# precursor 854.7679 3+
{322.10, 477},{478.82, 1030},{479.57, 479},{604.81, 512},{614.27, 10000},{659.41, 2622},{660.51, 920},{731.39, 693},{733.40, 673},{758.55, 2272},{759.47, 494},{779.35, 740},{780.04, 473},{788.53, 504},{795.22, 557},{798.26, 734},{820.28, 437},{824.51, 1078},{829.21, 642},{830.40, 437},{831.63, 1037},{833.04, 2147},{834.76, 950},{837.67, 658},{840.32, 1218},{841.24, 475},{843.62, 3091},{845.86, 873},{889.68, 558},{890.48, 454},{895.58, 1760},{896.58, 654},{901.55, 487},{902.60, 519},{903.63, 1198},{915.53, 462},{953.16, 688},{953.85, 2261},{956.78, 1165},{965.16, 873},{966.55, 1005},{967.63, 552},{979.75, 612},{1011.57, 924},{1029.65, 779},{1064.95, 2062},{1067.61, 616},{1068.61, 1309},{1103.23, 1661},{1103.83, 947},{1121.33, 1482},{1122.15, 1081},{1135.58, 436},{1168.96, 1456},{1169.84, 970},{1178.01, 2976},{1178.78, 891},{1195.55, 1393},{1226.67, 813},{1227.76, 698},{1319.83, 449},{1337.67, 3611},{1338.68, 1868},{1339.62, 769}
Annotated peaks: nothing assigned
Top hit: unassigned
Measured neutral mass: 2561.282 Da

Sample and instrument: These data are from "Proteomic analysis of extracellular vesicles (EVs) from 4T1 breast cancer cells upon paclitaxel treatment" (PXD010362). Sample source (organism): Mus musculus. Sample conditions: strain: 4T1; material: extracellular vesicles; treatment: paclitaxel; time: 72 h; medium: EV-depleted medium with 5% FBS. Source instrument: LTQ Orbitrap Elite. Fragment tolerance: 0.5 m/z.